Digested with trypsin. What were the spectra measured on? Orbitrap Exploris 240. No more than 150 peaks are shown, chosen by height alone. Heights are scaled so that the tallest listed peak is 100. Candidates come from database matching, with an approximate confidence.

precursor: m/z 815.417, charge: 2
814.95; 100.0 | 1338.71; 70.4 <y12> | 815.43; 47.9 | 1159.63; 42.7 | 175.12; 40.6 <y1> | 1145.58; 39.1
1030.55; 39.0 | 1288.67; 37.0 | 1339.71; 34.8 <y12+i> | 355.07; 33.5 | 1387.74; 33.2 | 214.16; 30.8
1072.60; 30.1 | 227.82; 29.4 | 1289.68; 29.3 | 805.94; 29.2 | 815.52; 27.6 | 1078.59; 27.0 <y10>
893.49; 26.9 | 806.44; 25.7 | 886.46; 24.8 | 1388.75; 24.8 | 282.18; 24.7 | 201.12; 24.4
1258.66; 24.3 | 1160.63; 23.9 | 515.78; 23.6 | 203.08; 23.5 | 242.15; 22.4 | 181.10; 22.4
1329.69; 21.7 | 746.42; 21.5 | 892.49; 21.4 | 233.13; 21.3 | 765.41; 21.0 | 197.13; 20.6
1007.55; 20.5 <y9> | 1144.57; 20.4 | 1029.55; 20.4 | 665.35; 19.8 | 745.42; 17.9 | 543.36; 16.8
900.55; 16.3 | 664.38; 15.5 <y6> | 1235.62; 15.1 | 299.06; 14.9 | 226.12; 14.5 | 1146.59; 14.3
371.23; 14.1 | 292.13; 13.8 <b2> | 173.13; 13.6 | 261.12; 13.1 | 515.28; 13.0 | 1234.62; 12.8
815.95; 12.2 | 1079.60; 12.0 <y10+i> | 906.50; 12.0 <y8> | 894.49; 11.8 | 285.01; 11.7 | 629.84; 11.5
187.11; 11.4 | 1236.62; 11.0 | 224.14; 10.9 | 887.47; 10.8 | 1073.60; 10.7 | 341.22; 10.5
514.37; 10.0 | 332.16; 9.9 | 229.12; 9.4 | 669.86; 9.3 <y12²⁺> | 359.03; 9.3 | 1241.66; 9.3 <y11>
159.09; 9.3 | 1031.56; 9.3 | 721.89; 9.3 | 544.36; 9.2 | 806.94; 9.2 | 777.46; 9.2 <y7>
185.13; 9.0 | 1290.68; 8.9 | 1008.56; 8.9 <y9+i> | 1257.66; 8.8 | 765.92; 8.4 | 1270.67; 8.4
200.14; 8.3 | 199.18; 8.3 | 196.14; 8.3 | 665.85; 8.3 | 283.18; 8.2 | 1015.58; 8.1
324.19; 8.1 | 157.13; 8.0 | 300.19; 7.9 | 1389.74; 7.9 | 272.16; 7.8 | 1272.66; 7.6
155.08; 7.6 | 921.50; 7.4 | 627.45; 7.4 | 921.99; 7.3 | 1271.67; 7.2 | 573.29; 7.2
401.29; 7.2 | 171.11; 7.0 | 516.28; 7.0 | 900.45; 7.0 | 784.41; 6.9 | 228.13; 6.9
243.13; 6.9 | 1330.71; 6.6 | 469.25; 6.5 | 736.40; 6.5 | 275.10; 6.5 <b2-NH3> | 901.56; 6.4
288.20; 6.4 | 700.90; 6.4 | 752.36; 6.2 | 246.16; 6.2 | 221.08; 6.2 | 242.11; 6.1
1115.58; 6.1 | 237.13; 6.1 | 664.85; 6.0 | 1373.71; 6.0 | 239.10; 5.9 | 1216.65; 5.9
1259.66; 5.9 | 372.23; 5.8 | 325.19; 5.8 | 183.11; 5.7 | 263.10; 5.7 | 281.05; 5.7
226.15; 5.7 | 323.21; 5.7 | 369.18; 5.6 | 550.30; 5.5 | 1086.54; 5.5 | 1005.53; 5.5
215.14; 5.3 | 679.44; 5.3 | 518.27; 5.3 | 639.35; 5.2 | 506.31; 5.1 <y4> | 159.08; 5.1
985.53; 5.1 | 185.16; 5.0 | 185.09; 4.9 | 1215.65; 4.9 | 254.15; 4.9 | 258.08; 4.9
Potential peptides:
#1 YQPYATEIGTLAFR (99%)
Modifications: none; Chemical formula: C76H112N18O22; Theoretical neutral mass: 1628.8199 Da; Residues whose order the peaks leave open: Y1-Q2, G9-T10, L11-F13